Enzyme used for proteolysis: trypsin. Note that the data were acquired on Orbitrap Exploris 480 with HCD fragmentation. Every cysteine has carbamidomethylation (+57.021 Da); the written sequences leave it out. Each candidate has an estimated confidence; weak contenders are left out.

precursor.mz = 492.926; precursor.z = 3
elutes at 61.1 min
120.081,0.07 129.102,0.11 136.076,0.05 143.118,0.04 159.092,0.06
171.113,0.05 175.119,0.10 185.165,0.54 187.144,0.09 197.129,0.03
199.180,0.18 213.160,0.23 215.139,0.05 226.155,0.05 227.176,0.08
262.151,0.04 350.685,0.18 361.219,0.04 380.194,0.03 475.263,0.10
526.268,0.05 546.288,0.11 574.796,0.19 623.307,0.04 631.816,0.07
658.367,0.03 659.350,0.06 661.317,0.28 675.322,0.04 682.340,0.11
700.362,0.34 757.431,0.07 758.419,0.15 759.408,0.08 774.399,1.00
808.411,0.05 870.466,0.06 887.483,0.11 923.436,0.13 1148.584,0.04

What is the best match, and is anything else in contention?
1) ITNPKDFWNVSR, 99%

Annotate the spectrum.
y1 at 175.119 | y2 at 262.151 | y3 at 361.219 | y4 at 475.263 | y6 at 808.411 | y7 at 923.436 | y8++ at 526.268 | y9 at 1148.584 | y9++ at 574.796 | y10++ at 631.816 | y11++ at 682.340 | b2 at 215.139 | y10-NH3++ at 623.307 | b2-H2O at 197.129 | a2 at 187.144 | immonium F at 120.081 | immonium W at 159.092
Probable second peptide in the scan: VILDEIER/2 at m/z 493.78, with b2 at 213.160 | y4 at 546.288 | y5 at 661.317 | y6 at 774.399 | y7 at 887.483